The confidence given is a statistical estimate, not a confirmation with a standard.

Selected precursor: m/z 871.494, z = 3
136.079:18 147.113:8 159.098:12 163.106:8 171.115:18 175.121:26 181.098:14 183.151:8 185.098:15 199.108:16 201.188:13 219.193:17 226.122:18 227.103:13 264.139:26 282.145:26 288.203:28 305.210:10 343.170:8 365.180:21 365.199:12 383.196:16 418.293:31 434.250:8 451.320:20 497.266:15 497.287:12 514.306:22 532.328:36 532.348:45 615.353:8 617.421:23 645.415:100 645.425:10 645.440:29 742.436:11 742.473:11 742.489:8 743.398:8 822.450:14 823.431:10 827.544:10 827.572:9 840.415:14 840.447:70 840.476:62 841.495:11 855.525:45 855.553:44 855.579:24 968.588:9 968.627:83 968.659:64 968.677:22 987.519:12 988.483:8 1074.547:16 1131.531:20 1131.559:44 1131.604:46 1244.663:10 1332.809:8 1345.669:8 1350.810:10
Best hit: [iTRAQ8plex]-LNLPILPTTTIGSFPQTPELR
Posterior probability: 99%
Cleavages seen: 16 of 20
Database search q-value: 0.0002
Observed mass: 2611.460 Da
Order not fixed by the main ion series: P7-T10, P18-E19
Interpreted peaks:
ion	m/z
y1	175.121
y2	288.203
y4	514.306
y5	615.353
y6	743.398
y7	840.447
y8	987.519
y9	1074.547
y10	1131.559
y11	1244.663
b1	418.293
b2	532.348
b3	645.425
b4	742.473
b5	855.553
b6	968.659
y4-NH3	497.266
y7-H2O	822.450
y7-NH3	823.431
b10-H2O	1350.810
a3	617.421
tag ion	305.210

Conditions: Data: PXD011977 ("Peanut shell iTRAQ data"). Origin (species): Arachis hypogaea. Sample conditions: run type: fraction series; material: shell; extract: high-pH reversed-phase peptide fraction; itraq channels: mixed treatment conditions. Enzyme: trypsin. Tandem mass spectra were obtained on TripleTOF 5600.